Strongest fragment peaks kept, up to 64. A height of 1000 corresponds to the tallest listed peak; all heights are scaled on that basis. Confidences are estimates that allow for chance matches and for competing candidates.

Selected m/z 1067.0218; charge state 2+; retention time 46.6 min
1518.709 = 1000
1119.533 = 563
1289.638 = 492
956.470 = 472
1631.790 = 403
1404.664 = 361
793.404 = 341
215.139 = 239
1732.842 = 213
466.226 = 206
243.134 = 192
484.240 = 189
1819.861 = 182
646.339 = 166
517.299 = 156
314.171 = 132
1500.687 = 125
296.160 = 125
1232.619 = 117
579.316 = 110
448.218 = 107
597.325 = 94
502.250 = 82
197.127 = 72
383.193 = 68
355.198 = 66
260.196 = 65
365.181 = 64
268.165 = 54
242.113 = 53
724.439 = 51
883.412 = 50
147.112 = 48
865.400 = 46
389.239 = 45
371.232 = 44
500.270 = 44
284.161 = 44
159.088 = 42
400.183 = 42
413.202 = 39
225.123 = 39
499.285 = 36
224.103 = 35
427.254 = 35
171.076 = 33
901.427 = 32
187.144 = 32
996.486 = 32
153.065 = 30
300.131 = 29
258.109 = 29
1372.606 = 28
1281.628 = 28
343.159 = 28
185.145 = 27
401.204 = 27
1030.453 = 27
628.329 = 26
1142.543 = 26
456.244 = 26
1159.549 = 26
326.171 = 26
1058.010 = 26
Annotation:
- y1, 147.112
- a2, 215.139
- b2-H2O, 225.123
- b2, 243.134
- internal EQ, 258.109
- y2, 260.196
- b3-H2O, 296.160
- b3, 314.171
- internal IND, 343.159
- y3-H2O, 371.232
- b4-H2O, 383.193
- y3, 389.239
- internal INDG, 400.183
- b4, 401.204
- b5-H2O, 484.240
- y4-H2O, 499.285
- y4-NH3, 500.270
- b5, 502.250
- y4, 517.299
- b6-H2O, 597.325
- y5-H2O, 628.329
- y5, 646.339
- y6, 793.404
- b9-H2O, 883.412
- b9, 901.427
- y7, 956.470
- p-H2O²⁺, 1058.010
- y8, 1119.533
- y9, 1232.619
- y10, 1289.638
- y11, 1404.664
- y12-H2O, 1500.687
- y12, 1518.709
- y13, 1631.790
- y14, 1732.842
- y15, 1819.861
Rank 1: ELASTINDGLYYFEQELK - secure
Mods: none
Molecular formula: C97H145N21O33
Theoretical neutral mass: 2132.0314 Da
Mass error: -1.1 ppm
Explained intensity: 82%

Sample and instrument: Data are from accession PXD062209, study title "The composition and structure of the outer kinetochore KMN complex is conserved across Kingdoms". Source species: Arabidopsis thaliana. Conditions of this sample: material: cell suspension culture; extract: GSrhino affinity purification, on-bead digest. Protease: trypsin. Instrument for these spectra: Q Exactive.